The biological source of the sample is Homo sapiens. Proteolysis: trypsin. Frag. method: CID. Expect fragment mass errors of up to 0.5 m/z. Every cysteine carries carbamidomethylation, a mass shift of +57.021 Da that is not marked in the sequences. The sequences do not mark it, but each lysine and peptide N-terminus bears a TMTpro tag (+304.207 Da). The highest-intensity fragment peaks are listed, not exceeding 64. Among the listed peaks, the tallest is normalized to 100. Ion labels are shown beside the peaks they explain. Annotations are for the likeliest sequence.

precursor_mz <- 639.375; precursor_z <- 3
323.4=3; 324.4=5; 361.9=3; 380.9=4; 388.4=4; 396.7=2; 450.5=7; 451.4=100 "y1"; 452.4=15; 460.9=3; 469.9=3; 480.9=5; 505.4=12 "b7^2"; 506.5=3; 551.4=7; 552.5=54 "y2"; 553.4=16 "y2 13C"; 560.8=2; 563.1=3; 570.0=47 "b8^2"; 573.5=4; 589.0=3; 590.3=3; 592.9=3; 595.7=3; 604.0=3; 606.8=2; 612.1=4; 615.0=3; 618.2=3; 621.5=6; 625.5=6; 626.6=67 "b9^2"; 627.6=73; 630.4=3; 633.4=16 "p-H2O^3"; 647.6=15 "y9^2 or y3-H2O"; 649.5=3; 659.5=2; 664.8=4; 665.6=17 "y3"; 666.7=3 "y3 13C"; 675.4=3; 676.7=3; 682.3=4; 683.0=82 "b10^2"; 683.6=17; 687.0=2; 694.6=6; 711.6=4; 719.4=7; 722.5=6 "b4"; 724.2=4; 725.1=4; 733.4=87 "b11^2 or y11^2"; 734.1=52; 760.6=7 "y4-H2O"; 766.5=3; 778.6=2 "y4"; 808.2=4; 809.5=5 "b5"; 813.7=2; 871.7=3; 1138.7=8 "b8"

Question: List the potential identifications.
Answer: FNGVSEAELLTK
Probability correct: 0.99
Also possible: none

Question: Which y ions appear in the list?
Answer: y1, y2, y3 and y4.